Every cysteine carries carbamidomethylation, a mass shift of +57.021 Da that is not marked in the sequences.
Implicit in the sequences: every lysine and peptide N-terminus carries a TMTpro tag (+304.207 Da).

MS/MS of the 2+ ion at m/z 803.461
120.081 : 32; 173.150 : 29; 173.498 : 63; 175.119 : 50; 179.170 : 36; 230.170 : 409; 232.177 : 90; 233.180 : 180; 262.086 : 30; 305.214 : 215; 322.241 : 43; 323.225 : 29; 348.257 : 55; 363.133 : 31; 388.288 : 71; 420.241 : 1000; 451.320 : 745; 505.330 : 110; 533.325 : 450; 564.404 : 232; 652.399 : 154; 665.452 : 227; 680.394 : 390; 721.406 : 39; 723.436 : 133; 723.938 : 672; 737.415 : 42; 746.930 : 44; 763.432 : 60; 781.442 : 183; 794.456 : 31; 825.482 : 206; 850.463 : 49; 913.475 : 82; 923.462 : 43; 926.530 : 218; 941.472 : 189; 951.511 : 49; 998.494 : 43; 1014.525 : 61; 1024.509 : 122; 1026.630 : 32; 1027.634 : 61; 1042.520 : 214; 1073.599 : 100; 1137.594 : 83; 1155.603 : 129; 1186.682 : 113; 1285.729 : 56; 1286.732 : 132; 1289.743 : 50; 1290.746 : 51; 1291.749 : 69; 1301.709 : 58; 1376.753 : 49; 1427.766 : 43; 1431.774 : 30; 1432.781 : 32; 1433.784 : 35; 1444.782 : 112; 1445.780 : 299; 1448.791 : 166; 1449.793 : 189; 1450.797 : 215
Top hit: DLFTCTIK
How sure: near certain
Could also be: none in contention
Chemical formula: C60[13C]14H122N12[15N]4O20S
Cleavages seen: 7 of 7
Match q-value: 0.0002
Neutral mass: 1604.907 Da
Residues the ladder does not order: none
Matched peaks:
120.081 : 32 "imm(F)"; 173.150 : 29 "?"; 173.498 : 63 "?"; 175.119 : 50 "?"; 179.170 : 36 "?"; 230.170 : 409 "?"; 232.177 : 90 "?"; 233.180 : 180 "?"; 262.086 : 30 "int(TC)"; 305.214 : 215 "cleaved tag"; 322.241 : 43 "?"; 323.225 : 29 "?"; 348.257 : 55 "?"; 363.133 : 31 "int(TCT)"; 388.288 : 71 "?"; 420.241 : 1000 "b1"; 451.320 : 745 "y1"; 505.330 : 110 "a2"; 533.325 : 450 "b2"; 564.404 : 232 "y2"; 652.399 : 154 "a3"; 665.452 : 227 "y3"; 680.394 : 390 "b3"; 721.406 : 39 "?"; 723.436 : 133 "?"; 723.938 : 672 "?"; 737.415 : 42 "?"; 746.930 : 44 "?"; 763.432 : 60 "b4-H2O"; 781.442 : 183 "b4"; 794.456 : 31 "precursor-H2O^2"; 825.482 : 206 "y4"; 850.463 : 49 "?"; 913.475 : 82 "a5"; 923.462 : 43 "b5-H2O"; 926.530 : 218 "y5"; 941.472 : 189 "b5"; 951.511 : 49 "?"; 998.494 : 43 "?"; 1014.525 : 61 "a6"; 1024.509 : 122 "b6-H2O"; 1026.630 : 32 "?"; 1027.634 : 61 "?"; 1042.520 : 214 "b6"; 1073.599 : 100 "y6"; 1137.594 : 83 "b7-H2O"; 1155.603 : 129 "b7"; 1186.682 : 113 "y7"; 1285.729 : 56 "?"; 1286.732 : 132 "?"; 1289.743 : 50 "?"; 1290.746 : 51 "?"; 1291.749 : 69 "?"; 1301.709 : 58 "?"; 1376.753 : 49 "?"; 1427.766 : 43 "?"; 1431.774 : 30 "?"; 1432.781 : 32 "?"; 1433.784 : 35 "?"; 1444.782 : 112 "?"; 1445.780 : 299 "?"; 1448.791 : 166 "?"; 1449.793 : 189 "?"; 1450.797 : 215 "?"

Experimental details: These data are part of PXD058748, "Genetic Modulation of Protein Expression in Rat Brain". Biological source: Rattus norvegicus. The sample: material: whole brain. Cleavage enzyme: trypsin. Recorded with HCD fragmentation (instrument: Orbitrap Fusion).